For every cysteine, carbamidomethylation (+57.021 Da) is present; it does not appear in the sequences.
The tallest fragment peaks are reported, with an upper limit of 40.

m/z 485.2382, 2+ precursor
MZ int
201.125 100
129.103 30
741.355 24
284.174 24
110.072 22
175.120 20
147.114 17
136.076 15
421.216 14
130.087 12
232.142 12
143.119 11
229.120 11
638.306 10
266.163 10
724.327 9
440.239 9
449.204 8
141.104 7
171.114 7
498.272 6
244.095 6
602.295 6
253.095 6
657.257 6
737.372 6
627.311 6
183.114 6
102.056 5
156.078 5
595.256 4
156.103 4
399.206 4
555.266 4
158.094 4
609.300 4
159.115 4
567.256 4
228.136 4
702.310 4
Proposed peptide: DINEVDHK (confident, 99%)
Mass error: +5.7 ppm | Explained intensity: 64% | Organism: Bombyx mori | Precursor neutral mass: 968.462 Da
Fragment matches: 102.056 immonium E; 110.072 immonium H; 129.103 y1-H2O; 130.087 y1-NH3; 147.114 y1; 201.125 a2; 228.136 internal IN; 229.120 b2; 244.095 internal NE; 253.095 internal DH; 266.163 y2-H2O; 284.174 y2; 399.206 y3; 498.272 y4; 609.300 y5-H2O; 627.311 y5; 724.327 y6-NH3; 741.355 y6

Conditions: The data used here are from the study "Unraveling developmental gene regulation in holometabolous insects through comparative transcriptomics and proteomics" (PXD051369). In terms of species, the sample is from Bombyx mori. Sample conditions: material: whole animal; time: egg, freshly laid (white); stage: egg. Digestion: trypsin. Setup: Orbitrap Exploris 480, HCD.